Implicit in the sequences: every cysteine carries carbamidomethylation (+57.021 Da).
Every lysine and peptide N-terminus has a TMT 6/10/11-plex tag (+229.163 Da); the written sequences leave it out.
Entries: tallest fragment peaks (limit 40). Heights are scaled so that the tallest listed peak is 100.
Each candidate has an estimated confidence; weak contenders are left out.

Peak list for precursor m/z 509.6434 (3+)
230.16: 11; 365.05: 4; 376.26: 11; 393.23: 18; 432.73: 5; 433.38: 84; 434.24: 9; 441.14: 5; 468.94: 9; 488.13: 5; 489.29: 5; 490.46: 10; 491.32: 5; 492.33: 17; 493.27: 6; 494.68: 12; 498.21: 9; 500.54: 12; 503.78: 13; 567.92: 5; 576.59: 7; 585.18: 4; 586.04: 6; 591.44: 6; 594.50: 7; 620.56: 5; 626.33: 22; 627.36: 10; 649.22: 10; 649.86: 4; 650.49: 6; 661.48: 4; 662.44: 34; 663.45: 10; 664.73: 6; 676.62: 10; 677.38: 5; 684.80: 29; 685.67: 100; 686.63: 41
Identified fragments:
376.26 y(1) +K
490.46 y(2) +N
591.44 y(3) +T
662.44 y(4) +A
393.23 b(1) +Y
433.38 b(3)²⁺ +KD
468.94 b(4)²⁺ +A
576.59 b(6)²⁺ +TN
503.78 prec-H2O³⁺
663.45 y(4) iso1
Assignment: YKDATNK (prob. 98%)
PTMs: only the fixed ones
Chemical formula: C60[13C]12H118N13[15N]3O19
Matched intensity: 35%
Bond coverage: 5 of 6
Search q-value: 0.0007
Species: Homo sapiens
Neutral mass: 1525.908 Da

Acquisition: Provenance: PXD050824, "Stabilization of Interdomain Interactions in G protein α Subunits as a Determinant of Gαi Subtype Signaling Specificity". Origin (species): Homo sapiens. Proteins were cut into peptides with trypsin. Instrument: Orbitrap Fusion, CID. MS2 resolution: low (0.5 m/z tolerance).